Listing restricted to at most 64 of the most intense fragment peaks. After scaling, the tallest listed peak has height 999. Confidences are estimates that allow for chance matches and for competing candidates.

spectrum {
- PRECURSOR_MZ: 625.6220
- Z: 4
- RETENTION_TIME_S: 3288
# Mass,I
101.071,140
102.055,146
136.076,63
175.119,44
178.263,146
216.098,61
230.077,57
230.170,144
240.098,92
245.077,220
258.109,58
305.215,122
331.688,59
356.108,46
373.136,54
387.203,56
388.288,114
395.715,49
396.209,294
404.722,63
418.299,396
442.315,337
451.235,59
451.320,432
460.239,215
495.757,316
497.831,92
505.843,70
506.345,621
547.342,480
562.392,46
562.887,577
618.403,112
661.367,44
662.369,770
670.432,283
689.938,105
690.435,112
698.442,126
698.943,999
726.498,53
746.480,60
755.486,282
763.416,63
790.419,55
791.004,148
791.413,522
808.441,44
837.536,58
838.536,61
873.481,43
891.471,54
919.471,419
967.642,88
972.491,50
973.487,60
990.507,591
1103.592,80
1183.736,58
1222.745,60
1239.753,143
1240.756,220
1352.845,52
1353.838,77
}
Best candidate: [TMTpro]-IEDEQALGSQLQK[TMTpro]K[TMTpro], confident, 99%
Molecular formula: C91[13C]21H190N22[15N]6O34
Precursor mass error: +2.5 ppm
Intensity explained: 74%
Bonds covered: 12 of 13
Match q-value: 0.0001
Species: Mus musculus
Neutral mass: 2498.459 Da
Stretches of unproven order: S9-Q10
Explained peaks: 101.071 Q immonium, 102.055 E immonium, 216.098 int(SQ), 240.098 int(EQ-H2O), 245.077 int(ED), 258.109 int(EQ), 305.215 tag ion, 373.136 int(DEQ), 418.299 b1, 442.315 y2²⁺, 451.320 y1, 497.831 y3-NH3²⁺, 506.345 y3²⁺, 547.342 b2, 562.887 y4²⁺, 618.403 y5-NH3²⁺, 662.369 b3, 670.432 y6²⁺, 689.938 y7-H2O²⁺, 690.435 y7-NH3²⁺, 698.943 y7²⁺, 746.480 y8-H2O²⁺, 755.486 y8²⁺, 763.416 a4, 791.004 y9²⁺, 791.413 b4, 891.471 a5, 919.471 b5, 972.491 b6-H2O, 973.487 b6-NH3, 990.507 b6, 1103.592 b7

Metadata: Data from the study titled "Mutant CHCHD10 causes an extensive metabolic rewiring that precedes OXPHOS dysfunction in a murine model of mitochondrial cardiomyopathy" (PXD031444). Species: Mus musculus. The sample: material: heart. Protein digestion was performed with trypsin. The instrument in this experiment was Orbitrap Fusion Lumos; ions were fragmented by HCD.